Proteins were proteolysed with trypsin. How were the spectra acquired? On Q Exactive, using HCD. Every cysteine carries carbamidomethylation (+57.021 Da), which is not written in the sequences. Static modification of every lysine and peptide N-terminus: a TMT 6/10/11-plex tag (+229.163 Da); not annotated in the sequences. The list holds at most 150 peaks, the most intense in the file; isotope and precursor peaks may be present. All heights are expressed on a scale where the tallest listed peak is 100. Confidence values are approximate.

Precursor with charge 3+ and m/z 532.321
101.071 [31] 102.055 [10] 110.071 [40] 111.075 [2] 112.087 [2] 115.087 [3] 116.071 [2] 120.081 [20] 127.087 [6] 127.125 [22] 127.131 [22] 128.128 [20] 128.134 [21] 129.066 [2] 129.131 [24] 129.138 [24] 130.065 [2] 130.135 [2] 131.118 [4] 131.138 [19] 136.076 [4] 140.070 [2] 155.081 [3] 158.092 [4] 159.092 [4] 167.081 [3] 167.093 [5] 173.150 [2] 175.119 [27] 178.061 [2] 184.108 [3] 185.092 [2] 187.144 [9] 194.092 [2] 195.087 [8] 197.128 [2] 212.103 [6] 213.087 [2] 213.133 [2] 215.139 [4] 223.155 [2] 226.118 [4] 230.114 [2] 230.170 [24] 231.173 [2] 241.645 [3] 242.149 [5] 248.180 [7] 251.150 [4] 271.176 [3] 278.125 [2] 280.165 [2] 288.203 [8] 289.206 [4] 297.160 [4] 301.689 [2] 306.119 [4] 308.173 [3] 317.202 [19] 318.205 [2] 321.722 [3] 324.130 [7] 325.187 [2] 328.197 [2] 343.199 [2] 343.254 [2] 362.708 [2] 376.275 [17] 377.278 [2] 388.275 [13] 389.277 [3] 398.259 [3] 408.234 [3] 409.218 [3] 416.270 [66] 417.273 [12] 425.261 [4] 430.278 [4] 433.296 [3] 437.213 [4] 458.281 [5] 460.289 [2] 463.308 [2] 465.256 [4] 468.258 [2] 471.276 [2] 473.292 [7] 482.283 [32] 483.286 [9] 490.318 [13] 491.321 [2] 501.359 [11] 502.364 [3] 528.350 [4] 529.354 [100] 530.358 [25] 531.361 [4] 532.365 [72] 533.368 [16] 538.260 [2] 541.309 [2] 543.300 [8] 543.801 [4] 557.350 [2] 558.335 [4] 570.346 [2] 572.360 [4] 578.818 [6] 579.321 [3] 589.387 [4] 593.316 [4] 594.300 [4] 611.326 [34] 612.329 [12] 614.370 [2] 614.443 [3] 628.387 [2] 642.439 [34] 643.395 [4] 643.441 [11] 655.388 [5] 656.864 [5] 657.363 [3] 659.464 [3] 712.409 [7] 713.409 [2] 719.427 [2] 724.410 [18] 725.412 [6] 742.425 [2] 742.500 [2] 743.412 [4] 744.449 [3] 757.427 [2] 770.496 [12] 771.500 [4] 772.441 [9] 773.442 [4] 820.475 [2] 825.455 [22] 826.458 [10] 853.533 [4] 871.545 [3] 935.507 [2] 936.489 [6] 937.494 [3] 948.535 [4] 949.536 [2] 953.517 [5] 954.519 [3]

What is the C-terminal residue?
R, that is, arginine.

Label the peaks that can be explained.
y_1 +R 175.12
y_2 +L 288.20
y_3 +H 425.26
y_3^2 213.13
y_4 +G 482.28
y_4^2 241.65
y_5 +E 611.33
y_6 +L 724.41
y_6^2 362.71
y_7 +T 825.46
y_8 +Q 953.52
b_1 +S 317.20
b_2 +V 416.27
b_3 +I 529.35
b_4 +L 642.44
b_5 +Q 770.50
b_6 +T 871.55
y_1-17 158.09
y_2-17 271.18
y_3-17 408.23
y_4-17 465.26
y_5-18 593.32
y_5-17 594.30
y_5-18^2 297.16
y_8-18 935.51
y_8-17 936.49
y_8-18^2 468.26
b_2-18 398.26
b_6-18 853.53
a_2 388.28
a_3 501.36
a_4 614.44
a_5 742.50
int(GH-28) 167.09
int(TL-28) 187.14
int(GH) 195.09
int(TL-18) 197.13
int(QT-18) 212.10
int(TL) 215.14
int(HL-28) 223.16
int(QT) 230.11
int(LQ) 242.15
int(HL) 251.15
int(EGH-18) 306.12
int(GHL) 308.17
int(EGH) 324.13
int(LQT-18) 325.19
int(LQT) 343.20
int(LEGH) 437.21
imm. Q 101.07
imm. E 102.06
imm. H 110.07
imm. R-17 112.09
intact tag 230.17
tag reporter 127.13
tag reporter 127.13
tag reporter 128.13
tag reporter 128.13
tag reporter 129.13
tag reporter 129.14
tag reporter 130.14
tag reporter 131.14
imm. H 13C 111.08
intact tag 13C 231.17
b_1 13C 318.21
a_2 13C 389.28
b_2 13C 417.27
y_4 13C 483.29
a_3 13C 502.36
b_3 13C 530.36
b_3 13C2 531.36
y_5 13C 612.33
b_4 13C 643.44
y_6 13C 725.41
b_5 13C 771.50
y_7 13C 826.46
y_8-17 13C 937.49
y_8 13C 954.52

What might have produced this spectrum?
SVILQTLEGHLR
Confidence: confident, 99%
Alternatives: n/a

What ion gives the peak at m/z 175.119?
m/z 175.119 corresponds to y_1, i.e. the last residue (R), charge 1+.

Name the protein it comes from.
Flotillin (FLOT2, A0A669EI45), residues 136 to 147.

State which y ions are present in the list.
y1, y2, y3, y4, y5, y6, y7 and y8.